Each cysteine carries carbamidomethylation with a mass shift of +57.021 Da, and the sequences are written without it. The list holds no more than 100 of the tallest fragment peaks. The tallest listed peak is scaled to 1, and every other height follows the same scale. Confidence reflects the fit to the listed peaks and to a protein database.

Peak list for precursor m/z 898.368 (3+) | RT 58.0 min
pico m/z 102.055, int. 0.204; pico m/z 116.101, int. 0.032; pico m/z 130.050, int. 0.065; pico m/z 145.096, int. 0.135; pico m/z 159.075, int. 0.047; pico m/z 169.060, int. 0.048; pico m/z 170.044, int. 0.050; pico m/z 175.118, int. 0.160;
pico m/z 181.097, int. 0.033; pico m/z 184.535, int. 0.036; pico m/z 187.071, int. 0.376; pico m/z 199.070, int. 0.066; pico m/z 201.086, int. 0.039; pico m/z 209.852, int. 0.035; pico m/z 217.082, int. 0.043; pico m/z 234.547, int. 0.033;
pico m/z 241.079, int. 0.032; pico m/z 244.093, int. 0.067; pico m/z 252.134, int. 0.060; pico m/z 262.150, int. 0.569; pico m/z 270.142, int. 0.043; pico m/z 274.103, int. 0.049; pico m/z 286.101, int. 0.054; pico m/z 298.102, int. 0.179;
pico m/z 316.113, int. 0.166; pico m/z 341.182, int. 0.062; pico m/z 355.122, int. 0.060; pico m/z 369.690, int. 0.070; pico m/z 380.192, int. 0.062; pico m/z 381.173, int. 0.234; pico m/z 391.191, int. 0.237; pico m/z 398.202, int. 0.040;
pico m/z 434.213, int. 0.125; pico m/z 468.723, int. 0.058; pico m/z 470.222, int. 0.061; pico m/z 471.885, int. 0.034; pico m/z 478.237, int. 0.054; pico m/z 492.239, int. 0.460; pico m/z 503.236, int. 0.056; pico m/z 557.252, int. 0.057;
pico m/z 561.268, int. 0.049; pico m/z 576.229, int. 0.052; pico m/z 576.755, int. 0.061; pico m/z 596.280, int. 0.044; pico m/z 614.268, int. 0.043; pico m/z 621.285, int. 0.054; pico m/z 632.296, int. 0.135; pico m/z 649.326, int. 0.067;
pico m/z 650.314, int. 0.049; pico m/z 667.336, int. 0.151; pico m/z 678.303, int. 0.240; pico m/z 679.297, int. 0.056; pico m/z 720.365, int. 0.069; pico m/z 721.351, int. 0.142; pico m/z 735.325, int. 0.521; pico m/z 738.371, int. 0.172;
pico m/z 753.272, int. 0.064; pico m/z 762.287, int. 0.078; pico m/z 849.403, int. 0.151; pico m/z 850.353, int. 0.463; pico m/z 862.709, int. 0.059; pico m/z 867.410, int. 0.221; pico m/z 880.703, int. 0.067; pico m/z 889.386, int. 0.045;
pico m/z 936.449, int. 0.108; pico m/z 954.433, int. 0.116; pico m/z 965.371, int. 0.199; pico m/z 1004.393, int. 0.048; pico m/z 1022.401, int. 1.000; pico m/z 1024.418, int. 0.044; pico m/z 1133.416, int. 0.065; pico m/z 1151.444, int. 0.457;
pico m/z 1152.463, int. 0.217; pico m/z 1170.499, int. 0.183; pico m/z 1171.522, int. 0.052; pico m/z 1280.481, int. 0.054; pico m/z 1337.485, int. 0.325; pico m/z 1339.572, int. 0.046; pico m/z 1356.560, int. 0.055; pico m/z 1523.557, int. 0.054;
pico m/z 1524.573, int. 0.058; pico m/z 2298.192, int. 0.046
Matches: {"QPATPTAAESSEGEGEEGDDGGETESR": 0.99}
Modifications: none | Molecular formula: C104H161N31O53 | Monoisotopic mass: 2692.0856 Da | Bonds covered: 18 of 26 | Protein's organism: Homo sapiens | Precursor neutral mass: 2692.082 Da
Peaks accounted for:
  102.06 imm. E
  159.08 int. EG-CO
  169.06 int. EG-H2O
  175.12 y1
  187.07 int. EG
  199.07 int. ES-H2O
  201.09 int. AE
  217.08 int. ES
  244.09 int. GEG
  252.13 int. PAT-H2O
  262.15 y2
  270.14 int. PAT
  274.10 int. SEG
  298.10 int. EGE-H2O
  316.11 int. EGE
  341.18 int. PTAA
  380.19 b4-H2O
  381.17 b4-NH3
  391.19 y3
  398.20 b4
  470.22 int. PTAAE
  478.24 b5-NH3
  492.24 y4
  557.25 int. PTAAES
  576.23 y11²⁺
  621.29 y5
  649.33 b7-H2O
  650.31 b7-NH3
  667.34 b7
  678.30 y6
  720.37 b8-H2O
  721.35 b8-NH3
  735.33 y7
  738.37 b8
  753.27 y15-H2O²⁺
  762.29 y15²⁺
  849.40 b9-H2O
  850.35 y8
  867.41 b9
  936.45 b10-H2O
  965.37 y9
  1004.39 y10-H2O
  1022.40 y10
  1133.42 y11-H2O
  1151.44 y11
  1280.48 y12
  1337.49 y13
  1339.57 b14-NH3
  1523.56 y15

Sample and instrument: Material from Homo sapiens was analysed. Sample conditions: material: colorectal tissue, microdissected cells (FFPE); clinical group: cancer. The sample was digested using trypsin. Peptide fragmentation: HCD.